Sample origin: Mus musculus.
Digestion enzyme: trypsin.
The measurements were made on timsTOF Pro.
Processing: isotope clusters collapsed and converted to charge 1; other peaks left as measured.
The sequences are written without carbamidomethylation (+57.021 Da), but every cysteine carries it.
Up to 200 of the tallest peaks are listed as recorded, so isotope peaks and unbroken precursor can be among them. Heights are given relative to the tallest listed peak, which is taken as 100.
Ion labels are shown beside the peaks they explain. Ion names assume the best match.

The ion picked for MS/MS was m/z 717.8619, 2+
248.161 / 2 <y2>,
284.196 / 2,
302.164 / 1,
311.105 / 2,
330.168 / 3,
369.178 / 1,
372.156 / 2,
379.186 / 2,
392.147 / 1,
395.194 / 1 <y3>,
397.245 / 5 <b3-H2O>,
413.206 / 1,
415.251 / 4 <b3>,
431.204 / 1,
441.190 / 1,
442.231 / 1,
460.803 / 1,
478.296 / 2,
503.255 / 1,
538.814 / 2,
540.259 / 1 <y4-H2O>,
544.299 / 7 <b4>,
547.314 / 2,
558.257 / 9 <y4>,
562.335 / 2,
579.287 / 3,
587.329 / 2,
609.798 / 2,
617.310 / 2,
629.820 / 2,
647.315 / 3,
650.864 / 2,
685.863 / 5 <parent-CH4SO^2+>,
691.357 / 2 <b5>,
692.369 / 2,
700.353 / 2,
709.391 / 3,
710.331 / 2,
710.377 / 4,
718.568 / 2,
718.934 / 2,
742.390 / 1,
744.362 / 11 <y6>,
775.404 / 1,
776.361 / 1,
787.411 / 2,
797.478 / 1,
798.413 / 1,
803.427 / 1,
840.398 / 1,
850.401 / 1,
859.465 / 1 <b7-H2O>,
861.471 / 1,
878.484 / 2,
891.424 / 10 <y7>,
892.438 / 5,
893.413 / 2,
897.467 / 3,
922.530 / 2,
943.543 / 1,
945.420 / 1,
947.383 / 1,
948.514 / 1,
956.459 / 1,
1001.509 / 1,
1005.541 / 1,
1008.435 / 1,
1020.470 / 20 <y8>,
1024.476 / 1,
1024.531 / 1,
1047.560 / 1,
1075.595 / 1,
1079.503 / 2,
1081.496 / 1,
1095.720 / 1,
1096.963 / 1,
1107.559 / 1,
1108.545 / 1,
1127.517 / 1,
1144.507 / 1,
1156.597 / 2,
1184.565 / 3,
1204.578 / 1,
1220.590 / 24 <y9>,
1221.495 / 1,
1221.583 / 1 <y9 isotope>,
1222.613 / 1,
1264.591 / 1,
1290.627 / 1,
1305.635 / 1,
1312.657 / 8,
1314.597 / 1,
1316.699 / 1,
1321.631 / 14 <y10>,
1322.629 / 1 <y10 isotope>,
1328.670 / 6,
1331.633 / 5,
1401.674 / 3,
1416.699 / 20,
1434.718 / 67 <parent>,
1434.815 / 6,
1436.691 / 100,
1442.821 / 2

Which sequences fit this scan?
LTK(lac)EFSVYM(ox)TK, 0.90

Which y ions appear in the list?
y2, y3, y4, y6, y7, y8, y9 and y10.

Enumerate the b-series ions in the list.
b3, b4 and b5.

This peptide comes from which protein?
Aspartate aminotransferase, mitochondrial (Got2, P05202), residues 394 to 404.

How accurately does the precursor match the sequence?
The computed m/z is 717.8629; the error is therefore -1.4 ppm.